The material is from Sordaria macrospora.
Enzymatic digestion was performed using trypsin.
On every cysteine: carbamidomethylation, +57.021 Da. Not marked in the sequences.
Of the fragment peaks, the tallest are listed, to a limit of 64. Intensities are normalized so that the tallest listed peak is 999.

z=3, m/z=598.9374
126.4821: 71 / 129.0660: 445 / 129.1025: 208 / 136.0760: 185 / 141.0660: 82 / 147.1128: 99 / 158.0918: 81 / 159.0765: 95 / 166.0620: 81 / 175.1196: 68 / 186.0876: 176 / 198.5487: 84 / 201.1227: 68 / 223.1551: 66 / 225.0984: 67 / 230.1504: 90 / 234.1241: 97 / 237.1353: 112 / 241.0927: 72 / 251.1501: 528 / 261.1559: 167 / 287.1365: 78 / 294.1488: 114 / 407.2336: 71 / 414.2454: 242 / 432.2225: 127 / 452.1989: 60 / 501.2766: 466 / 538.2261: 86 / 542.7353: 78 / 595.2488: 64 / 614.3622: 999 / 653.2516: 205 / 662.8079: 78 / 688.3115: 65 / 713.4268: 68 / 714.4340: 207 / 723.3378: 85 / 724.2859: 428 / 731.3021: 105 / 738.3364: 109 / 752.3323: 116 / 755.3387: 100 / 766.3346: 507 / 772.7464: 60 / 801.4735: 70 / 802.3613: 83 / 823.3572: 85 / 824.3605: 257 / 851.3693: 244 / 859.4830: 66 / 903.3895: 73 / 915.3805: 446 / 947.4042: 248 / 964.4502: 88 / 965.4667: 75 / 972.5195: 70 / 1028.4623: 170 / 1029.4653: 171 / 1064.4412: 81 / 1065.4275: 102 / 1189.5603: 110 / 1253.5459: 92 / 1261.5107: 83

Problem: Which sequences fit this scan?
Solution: GAGTNAASHLYDDDLM[+15.9949]K (confidence 99%)

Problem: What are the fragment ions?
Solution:
915.3805  y7
129.0660  b2
129.1025  y1-H2O
136.0760  imm(Y)
186.0876  b3
1029.4653  y8 isotope
1028.4623  y8
294.1488  y2
147.1128  y1
230.1504  y2-CH4SO
158.0918  a3
287.1365  b4
407.2336  y3
688.3115  y6-CH4SO
Apparently also in the isolation window: HVDGEGEVNGSVISPAAR, 3+, precursor 598.63. Ions: y1 175.1196, b2 237.1353, y4 414.2454, y5 501.2766, b5 538.2261, b6 595.2488, y6 614.3622, y7 713.4268, b7 724.2859, b8 823.3572